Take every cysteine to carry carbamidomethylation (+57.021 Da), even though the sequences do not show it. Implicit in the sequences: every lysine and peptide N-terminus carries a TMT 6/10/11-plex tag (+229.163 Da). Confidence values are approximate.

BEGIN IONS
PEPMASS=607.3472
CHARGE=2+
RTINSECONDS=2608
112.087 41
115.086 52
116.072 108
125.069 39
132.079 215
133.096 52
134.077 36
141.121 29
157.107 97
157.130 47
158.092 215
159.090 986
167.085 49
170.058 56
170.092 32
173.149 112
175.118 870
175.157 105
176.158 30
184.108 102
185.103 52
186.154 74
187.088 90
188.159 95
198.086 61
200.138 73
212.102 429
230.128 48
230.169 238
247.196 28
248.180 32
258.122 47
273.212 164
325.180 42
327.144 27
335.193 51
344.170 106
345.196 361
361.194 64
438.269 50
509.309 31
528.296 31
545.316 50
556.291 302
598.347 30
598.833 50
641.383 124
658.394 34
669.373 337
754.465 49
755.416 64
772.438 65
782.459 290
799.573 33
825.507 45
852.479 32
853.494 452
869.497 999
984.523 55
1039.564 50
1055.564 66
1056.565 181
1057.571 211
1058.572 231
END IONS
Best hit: DPNLLAWR (0.99)
Bond coverage: 7 of 7 | Precursor neutral mass: 1212.680 Da | Stretches of unproven order: none
Peak identities: 175.12 is y1, 361.19 is y2, 545.32 is y4, 658.39 is y5, 772.44 is y6, 869.50 is y7, 345.20 is b1, 556.29 is b3, 669.37 is b4, 782.46 is b5, 853.49 is b6, 1039.56 is b7, 157.11 is y1-H2O, 158.09 is y1-NH3, 344.17 is y2-NH3, 755.42 is y6-NH3, 852.48 is y7-NH3, 528.30 is a3, 641.38 is a4, 754.47 is a5, 598.35 is parent-H2O^2, 598.83 is parent-NH3^2, 184.11 is int(PN-CO), 212.10 is int(PN), 230.13 is int(AW-CO), 258.12 is int(AW), 438.27 is int(PNLL), 509.31 is int(PNLLA), 112.09 is R-NH3 immonium, 159.09 is W immonium, 230.17 is intact tag

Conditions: The study profiles the proteins of extracellular vesicles isolated from the culture medium of the microalga Haematococcus pluvialis at three growth stages (green vegetative motile, green nonmotile, red nonmotile cyst), grown under high light and sodium acetate stress. Two biological replicates per stage were TMT-labelled, pooled, and fractionated by HPLC before LC-MS/MS. Sample details: organism: Haematococcus pluvialis; material: extracellular vesicles from culture medium; treatment: high light (350 µmol/m2/s) and sodium acetate (45 mM) stress; extract: exosome protein extraction kit, tryptic peptides; method: TMT labelling, HPLC fractionation, LC-MS/MS. Enzymatic digestion was performed using trypsin.